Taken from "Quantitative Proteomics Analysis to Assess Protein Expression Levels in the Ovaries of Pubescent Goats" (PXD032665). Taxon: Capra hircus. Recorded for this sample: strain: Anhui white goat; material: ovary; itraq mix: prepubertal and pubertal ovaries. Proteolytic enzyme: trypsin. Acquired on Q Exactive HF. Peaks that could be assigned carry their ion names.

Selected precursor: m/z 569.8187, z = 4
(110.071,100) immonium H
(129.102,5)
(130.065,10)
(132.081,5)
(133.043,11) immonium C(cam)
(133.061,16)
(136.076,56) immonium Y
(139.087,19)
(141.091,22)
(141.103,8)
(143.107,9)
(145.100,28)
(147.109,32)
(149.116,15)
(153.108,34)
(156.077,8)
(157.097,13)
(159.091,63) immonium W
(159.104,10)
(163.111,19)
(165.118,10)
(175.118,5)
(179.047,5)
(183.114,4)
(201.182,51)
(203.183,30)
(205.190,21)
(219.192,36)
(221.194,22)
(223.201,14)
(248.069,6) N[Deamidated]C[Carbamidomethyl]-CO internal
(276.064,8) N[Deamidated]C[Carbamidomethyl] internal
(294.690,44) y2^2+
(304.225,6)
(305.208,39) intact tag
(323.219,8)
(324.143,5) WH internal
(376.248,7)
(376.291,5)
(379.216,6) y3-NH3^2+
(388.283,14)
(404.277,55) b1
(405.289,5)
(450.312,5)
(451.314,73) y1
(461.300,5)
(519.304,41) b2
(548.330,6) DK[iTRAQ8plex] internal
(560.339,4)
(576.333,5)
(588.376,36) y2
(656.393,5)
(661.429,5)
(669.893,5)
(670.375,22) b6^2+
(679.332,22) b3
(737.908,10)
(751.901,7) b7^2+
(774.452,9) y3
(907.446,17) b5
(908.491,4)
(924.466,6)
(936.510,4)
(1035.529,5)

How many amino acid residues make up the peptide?
Peptide length = 10 residues.

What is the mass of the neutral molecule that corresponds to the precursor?
2275.246 Da. Working: subtract the proton mass 1.00728 from the m/z, then multiply by 4.

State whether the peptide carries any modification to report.
Yes, report an iTRAQ 8-plex tag on the N-terminus, deamidation on N2, carbamidomethylation on C3, an iTRAQ 8-plex tag on K6 and an iTRAQ 8-plex tag on K10.

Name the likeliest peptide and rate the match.
[iTRAQ8plex]-VN[Deamidated]C[Carbamidomethyl]LDK[iTRAQ8plex]YWHK[iTRAQ8plex]
Certainty: 99%
Could also be: none

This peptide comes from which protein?
LIM and SH3 domain protein 1 (A0A8C2S5D2), residues 18 to 27 (shared; other genes: 2).

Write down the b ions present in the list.
b1, b2, b3, b5, b6 and b7.

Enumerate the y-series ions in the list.
y1, y2 and y3.